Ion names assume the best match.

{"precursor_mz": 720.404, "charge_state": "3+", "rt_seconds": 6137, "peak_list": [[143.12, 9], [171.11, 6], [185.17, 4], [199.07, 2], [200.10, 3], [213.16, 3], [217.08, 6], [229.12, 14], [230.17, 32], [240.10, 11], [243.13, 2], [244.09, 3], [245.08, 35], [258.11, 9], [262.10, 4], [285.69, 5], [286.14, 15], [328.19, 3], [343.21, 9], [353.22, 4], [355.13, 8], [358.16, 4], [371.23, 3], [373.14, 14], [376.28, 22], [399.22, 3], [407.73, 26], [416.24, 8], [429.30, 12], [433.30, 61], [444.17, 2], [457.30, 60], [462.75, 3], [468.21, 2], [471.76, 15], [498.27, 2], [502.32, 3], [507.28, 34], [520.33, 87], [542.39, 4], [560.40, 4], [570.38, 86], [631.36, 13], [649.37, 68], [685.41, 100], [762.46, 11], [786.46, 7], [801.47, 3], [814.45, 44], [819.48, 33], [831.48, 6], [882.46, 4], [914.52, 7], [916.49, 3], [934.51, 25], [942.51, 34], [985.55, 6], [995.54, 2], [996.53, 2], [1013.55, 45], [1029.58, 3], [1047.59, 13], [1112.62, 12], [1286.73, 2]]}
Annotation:
internal-GI-CO: 143.12
internal-GI: 171.11
internal-VL-CO: 185.17
internal-ES-H2O: 199.07
internal-QA: 200.10
internal-VL: 213.16
internal-ES: 217.08
internal-ID: 229.12
intact tag: 230.17
internal-EQ-H2O: 240.10
internal-LE: 243.13
internal-DE: 245.08
internal-EQ: 258.11
internal-LDG: 286.14
internal-VLD: 328.19
internal-DEQ-H2O: 355.13
internal-IDE: 358.16
internal-DEQ: 373.14
y1: 376.28
internal-GIID: 399.22
a3: 429.30
y2: 433.30
internal-DEQA: 444.17
b3: 457.30
y3-H2O: 502.32
y3: 520.33
a4: 542.39
b4: 570.38
y4-H2O: 631.36
y4: 649.37
b5: 685.41
y5: 762.46
a6: 786.46
y6-H2O: 801.47
b6: 814.45
y6: 819.48
a7: 914.52
y7-H2O: 916.49
y7: 934.51
b7: 942.51
a8: 985.55
b8-H2O: 995.54
b8-NH3: 996.53
b8: 1013.55
y8-H2O: 1029.58
y8: 1047.59
b9: 1112.62
Proposed peptides:
#1 (+229.16)-GGIIDEQAVLDGLESGK(+229.16): high
Formula: C88[13C]8H161N21[15N]2O32 | Share of listed intensity explained: 87% | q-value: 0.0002 | From protein: GH03305p (Phgdh, Q9VKI8) | Neutral mass: 2158.190 Da

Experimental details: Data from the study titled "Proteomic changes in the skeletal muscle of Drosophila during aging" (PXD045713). Derived from Drosophila melanogaster. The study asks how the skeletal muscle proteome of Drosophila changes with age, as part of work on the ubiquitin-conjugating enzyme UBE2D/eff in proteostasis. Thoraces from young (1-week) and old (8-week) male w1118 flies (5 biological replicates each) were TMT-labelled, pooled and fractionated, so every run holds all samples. The sample: run type: fraction series; strain: w1118; material: thorax (skeletal muscle), male; mixed conditions: age 1 week and 8 weeks; fraction: 11. The protease used was trypsin. Peptides were fragmented with HCD and the spectra were recorded on Orbitrap Fusion.